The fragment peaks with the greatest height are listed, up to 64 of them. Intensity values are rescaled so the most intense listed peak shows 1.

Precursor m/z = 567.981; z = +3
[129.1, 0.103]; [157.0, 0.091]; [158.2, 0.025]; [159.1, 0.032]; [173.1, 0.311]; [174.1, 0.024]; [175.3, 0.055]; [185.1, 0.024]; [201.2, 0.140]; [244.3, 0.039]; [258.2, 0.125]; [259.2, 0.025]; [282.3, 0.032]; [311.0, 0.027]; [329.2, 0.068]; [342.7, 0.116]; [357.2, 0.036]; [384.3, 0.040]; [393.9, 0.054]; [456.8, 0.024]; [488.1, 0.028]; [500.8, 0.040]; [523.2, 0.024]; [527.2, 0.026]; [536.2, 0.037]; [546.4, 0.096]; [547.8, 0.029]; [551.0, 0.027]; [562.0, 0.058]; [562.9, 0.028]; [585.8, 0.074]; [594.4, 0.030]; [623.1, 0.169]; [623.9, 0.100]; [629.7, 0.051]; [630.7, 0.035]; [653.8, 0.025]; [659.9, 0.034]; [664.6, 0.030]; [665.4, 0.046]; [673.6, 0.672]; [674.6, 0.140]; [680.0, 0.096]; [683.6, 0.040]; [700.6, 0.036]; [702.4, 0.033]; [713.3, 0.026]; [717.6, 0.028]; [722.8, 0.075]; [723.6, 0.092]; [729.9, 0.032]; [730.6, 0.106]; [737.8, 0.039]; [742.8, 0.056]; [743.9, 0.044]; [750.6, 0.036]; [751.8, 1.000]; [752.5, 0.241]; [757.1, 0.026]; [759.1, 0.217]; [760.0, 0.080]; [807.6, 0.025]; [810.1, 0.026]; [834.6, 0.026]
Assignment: SLGVTGSAAGDRGLATIR - near certain
Mods: none
Molecular formula: C70H124N24O25
Share of listed intensity explained: 46%
Neutral mass: 1700.921 Da
Explained peaks: 175.3 = y_1, 551.0 = y_11^2, 594.4 = y_12^2, 623.1 = y_13^2, 673.6 = y_14^2, 751.8 = y_16^2, 201.2 = b_2, 258.2 = b_3, 357.2 = b_4, 173.1 = a_2

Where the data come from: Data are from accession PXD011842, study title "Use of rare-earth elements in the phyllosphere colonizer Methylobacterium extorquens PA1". Taxon: Methylorubrum extorquens PA1. Recorded for this sample: strain: PA1; material: bacterial cells. The protease used was trypsin. Acquisition: HCD on Orbitrap Fusion. Fragment m/z values are accurate only to about 0.5.